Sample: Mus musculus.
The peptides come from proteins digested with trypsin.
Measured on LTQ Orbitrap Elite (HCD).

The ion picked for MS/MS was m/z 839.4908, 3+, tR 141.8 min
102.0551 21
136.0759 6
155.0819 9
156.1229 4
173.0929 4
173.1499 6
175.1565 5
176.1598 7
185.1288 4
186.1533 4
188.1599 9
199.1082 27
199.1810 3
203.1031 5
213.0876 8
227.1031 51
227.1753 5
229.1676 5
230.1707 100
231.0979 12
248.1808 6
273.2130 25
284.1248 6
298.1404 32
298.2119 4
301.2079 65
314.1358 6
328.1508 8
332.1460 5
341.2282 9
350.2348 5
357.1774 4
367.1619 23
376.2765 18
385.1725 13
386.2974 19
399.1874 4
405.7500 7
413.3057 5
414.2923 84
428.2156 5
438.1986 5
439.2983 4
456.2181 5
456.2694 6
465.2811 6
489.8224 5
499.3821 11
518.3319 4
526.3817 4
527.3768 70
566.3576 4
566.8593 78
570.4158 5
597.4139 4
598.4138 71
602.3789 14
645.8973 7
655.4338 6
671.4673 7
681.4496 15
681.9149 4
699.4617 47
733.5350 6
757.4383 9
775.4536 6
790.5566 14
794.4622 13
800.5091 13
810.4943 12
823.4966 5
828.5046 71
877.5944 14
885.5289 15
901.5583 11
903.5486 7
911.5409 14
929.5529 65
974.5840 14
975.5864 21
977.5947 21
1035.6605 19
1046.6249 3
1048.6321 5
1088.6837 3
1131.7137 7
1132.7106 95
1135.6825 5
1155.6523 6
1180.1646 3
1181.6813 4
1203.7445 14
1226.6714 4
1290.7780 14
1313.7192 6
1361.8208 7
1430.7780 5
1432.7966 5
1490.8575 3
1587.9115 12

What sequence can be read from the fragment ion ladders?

At charge 3+, a precursor m/z of 839.4908 gives a neutral mass of 2515.451 Da.

y-ion series, C-terminus onward, starting at 19.018 (water plus a proton):
y1 376.2765: +357.2587 = K(+229.16)
y2 733.5350: +357.2585 = K(+229.16)
y3 790.5566: +57.0216 = G
y4 877.5944: +87.0378 = S
y6 1035.6605: +158.0661 = a gap that may be A + S, or G + T (this step gives no order)
y7 1132.7106: +97.0501 = P
y8 1203.7445: +71.0339 = A
y9 1290.7780: +87.0335 = S
y10 1361.8208: +71.0428 = A
y11 1490.8575: +129.0367 = E
y12 1587.9115: +97.0540 = P
MH+ minus the last y ion: 928.55 = a gap, not read here

With a proton (1.007) as the starting point, the b ladder from the N-terminus reads:
b1 301.2079: +300.2006 = A with the terminal +229.16
b2 414.2923: +113.0844 = L/I
b3 527.3768: +113.0845 = L/I
b4 598.4138: +71.0370 = A
b5 699.4617: +101.0479 = T
b6 828.5046: +129.0429 = E
b7 929.5529: +101.0483 = T
b9 1155.6523: +226.0994 = a gap that may be E + P (this step gives no order)
b11 1313.7192: +158.0669 = a gap that may be A + S, or G + T (this step gives no order)

These steps get as far as (tmt)-ALLATETPEASAP[158.0661]SGK(tmt)K(tmt), leaving the gaps open. Any L could be I.

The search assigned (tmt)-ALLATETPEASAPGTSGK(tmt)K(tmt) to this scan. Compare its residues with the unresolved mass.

158.0661: GT, 158.069 by calculation
The peptide's calculated mass is 2515.447 Da.

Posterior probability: 0.99
Matched peaks:
| m/z | ion |
|---|---|
| 102.0551 | E immonium |
| 155.0819 | internal PG |
| 173.0929 | internal AT |
| 185.1288 | internal LA |
| 199.1082 | internal TP |
| 199.1810 | internal LL-CO |
| 203.1031 | internal TE-CO |
| 213.0876 | internal TE-H2O |
| 227.1031 | internal PE |
| 227.1753 | internal LL |
| 230.1707 | tag ion |
| 231.0979 | internal TE |
| 273.2130 | a1+ |
| 298.1404 | internal PEA |
| 298.2119 | internal LLA |
| 301.2079 | b1+ |
| 314.1358 | internal TET-H2O |
| 328.1508 | internal ETP |
| 332.1460 | internal TET |
| 376.2765 | y1+ |
| 385.1725 | internal PEAS |
| 386.2974 | a2+ |
| 399.1874 | internal TPEA |
| 414.2923 | b2+ |
| 439.2983 | y4++ |
| 489.8224 | y5++ |
| 499.3821 | a3+ |
| 518.3319 | y6++ |
| 527.3768 | b3+ |
| 566.8593 | y7++ |
| 570.4158 | a4+ |
| 598.4138 | b4+ |
| 602.3789 | y8++ |
| 645.8973 | y9++ |
| 671.4673 | a5+ |
| 681.4496 | b5-H2O+ |
| 699.4617 | b5+ |
| 733.5350 | y2+ |
| 757.4383 | internal PGTSGK(tmt) |
| 790.5566 | y3+ |
| 794.4622 | y12++ |
| 800.5091 | a6+ |
| 810.4943 | b6-H2O+ |
| 828.5046 | b6+ |
| 877.5944 | y4+ |
| 901.5583 | a7+ |
| 911.5409 | b7-H2O+ |
| 929.5529 | b7+ |
| 1035.6605 | y6+ |
| 1132.7106 | y7+ |
| 1155.6523 | b9+ |
| 1203.7445 | y8+ |
| 1290.7780 | y9+ |
| 1313.7192 | b11+ |
| 1361.8208 | y10+ |
| 1490.8575 | y11+ |
| 1587.9115 | y12+ |